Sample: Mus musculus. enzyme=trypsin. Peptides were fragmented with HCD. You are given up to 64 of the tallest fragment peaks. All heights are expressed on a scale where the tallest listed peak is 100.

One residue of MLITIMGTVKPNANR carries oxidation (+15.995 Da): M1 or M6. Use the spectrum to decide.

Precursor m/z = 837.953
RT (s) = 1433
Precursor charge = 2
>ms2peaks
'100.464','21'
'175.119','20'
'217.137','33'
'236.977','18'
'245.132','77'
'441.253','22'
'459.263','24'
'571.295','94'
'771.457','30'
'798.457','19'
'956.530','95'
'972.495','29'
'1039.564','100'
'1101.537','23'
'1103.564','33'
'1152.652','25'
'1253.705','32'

The assignment to M6 agrees with b2+ at 245.132, b4+ at 459.263 and y10+ at 1103.564, while the assignment to M1 does not. M6 is the site: MLITIM[Oxidation]GTVKPNANR.

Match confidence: secure, 99%
Identified fragments: 1039.564 (y10-CH4SO+) | 956.530 (y9+) | 571.295 (y5+) | 245.132 (b2+) | 1103.564 (y10+) | 217.137 (a2+) | 1253.705 (y12-CH4SO+) | 1152.652 (y11-CH4SO+) | 459.263 (b4+) | 441.253 (b4-H2O+) | 175.119 (y1+) | 798.457 (y7+)